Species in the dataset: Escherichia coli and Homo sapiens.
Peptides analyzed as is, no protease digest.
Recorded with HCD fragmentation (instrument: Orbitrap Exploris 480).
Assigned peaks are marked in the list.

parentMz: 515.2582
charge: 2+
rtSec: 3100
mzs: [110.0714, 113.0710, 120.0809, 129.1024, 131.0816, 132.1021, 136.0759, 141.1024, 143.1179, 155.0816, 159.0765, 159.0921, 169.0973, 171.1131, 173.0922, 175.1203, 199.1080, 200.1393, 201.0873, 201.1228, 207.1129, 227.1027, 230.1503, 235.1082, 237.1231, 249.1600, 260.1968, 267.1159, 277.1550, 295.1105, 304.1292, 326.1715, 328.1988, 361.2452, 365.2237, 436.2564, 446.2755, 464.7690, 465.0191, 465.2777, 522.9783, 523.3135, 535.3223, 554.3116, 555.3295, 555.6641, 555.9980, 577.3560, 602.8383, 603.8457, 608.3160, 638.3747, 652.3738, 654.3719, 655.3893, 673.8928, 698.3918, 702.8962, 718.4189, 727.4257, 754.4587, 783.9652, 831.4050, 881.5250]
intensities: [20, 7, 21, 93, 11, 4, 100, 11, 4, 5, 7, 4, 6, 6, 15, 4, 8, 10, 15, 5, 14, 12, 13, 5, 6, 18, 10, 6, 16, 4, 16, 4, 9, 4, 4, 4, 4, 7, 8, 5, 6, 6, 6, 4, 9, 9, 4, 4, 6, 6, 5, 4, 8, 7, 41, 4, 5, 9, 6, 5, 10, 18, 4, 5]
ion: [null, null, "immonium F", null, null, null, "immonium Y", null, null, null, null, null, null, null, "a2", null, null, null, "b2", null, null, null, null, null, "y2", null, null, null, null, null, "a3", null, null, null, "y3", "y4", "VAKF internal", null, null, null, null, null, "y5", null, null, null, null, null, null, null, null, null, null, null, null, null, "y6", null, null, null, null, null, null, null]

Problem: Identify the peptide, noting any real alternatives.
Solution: AEMYVAKFA (99%)